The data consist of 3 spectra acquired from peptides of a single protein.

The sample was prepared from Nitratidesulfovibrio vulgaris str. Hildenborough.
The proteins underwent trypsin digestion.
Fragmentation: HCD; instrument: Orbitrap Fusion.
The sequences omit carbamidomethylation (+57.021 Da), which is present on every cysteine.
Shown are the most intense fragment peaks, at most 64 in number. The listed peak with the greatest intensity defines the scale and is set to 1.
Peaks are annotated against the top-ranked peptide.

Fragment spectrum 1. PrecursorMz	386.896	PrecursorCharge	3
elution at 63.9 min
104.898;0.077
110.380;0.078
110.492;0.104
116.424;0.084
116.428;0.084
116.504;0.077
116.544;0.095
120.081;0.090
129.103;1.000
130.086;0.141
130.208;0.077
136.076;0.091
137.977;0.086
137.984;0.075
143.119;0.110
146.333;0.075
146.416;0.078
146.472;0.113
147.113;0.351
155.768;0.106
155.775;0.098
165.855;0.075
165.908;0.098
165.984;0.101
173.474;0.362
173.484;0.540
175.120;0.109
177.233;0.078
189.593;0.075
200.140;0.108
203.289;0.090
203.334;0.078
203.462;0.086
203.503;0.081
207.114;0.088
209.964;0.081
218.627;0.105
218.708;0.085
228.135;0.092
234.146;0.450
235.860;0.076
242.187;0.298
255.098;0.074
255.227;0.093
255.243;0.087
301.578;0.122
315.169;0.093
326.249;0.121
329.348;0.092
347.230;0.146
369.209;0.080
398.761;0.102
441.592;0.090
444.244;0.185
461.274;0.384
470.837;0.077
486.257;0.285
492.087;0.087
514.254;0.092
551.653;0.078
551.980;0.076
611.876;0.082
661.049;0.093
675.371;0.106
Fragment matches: y1-H2O 129.10 | y1-NH3 130.09 | y1 147.11 | y2 234.15 | b2 242.19 | int. NLS 315.17 | y3 347.23 | y4-NH3 444.24 | y4 461.27 | int. KELD 486.26 | y6 675.37
Suggested sequence: LKELDVNLSK (prob. 0.99)

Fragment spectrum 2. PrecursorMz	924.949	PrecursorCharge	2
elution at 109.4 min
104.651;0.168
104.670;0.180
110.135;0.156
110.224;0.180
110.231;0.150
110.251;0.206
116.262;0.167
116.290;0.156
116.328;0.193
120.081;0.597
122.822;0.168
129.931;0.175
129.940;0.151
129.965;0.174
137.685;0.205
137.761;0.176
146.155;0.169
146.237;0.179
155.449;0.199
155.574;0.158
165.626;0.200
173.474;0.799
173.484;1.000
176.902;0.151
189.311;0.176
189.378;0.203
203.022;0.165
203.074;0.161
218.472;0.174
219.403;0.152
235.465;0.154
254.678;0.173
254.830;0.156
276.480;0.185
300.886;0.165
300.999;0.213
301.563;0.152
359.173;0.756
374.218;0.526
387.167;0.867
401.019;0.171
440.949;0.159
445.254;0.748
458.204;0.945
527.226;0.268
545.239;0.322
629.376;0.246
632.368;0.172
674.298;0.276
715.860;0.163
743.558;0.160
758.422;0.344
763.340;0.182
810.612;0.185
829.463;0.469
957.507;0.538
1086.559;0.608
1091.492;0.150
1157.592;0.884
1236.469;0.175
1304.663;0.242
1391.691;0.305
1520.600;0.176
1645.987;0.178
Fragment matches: imm. F 120.08 | a4 359.17 | y3 374.22 | b4 387.17 | y4 445.25 | b5 458.20 | b6-H2O 527.23 | b6 545.24 | y6 629.38 | b7-H2O 674.30 | y7 758.42 | b8 763.34 | y8 829.46 | y9 957.51 | y10 1086.56 | b11 1091.49 | y11 1157.59 | y12 1304.66 | y13 1391.69
Suggested sequence: (pyro)-QAGFASFAEQAEALAAQR (prob. 0.99)

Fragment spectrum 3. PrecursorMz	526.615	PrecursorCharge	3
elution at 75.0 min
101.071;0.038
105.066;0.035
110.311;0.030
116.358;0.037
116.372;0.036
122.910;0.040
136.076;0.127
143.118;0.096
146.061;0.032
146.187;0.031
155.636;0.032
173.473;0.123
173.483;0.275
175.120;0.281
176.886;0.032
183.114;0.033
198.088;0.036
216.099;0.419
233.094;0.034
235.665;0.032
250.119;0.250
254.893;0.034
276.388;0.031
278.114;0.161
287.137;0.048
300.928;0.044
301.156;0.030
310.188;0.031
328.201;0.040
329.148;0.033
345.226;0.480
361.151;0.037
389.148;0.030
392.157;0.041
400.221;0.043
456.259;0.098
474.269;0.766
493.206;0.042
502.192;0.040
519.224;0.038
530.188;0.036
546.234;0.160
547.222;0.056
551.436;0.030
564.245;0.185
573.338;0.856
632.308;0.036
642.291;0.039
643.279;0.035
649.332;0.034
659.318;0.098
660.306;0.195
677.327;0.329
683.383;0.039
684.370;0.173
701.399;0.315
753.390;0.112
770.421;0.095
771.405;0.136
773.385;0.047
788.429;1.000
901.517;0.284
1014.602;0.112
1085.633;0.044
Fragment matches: imm. Q 101.07 | imm. Y 136.08 | y1 175.12 | int. NT-H2O 198.09 | int. NT 216.10 | a2 250.12 | b2 278.11 | int. NTA 287.14 | y3-NH3 328.20 | y3 345.23 | b3 392.16 | int. NTAL 400.22 | y4-H2O 456.26 | y4 474.27 | b4 493.21 | b5-H2O 546.23 | b5-NH3 547.22 | b5 564.25 | y5 573.34 | a6 649.33 | b6-H2O 659.32 | b6-NH3 660.31 | b6 677.33 | y6-H2O 683.38 | y6-NH3 684.37 | y6 701.40 | y7-H2O 770.42 | y7-NH3 771.41 | b7-NH3 773.39 | y7 788.43 | y8 901.52 | y9 1014.60 | y10 1085.63
Suggested sequence: NYNTALISQVEGIR (prob. 0.99)

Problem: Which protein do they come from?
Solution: Phosphoenolpyruvate synthase (DVU_1833, Q72B07).

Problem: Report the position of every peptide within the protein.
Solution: NYNTALISQVEGIR (49-62), LKELDVNLSK (651-660), QAGFASFAEQAEALAAQR (1170-1187).

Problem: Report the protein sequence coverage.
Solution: The peptides include 42 of the 1191 residues of the protein (4%).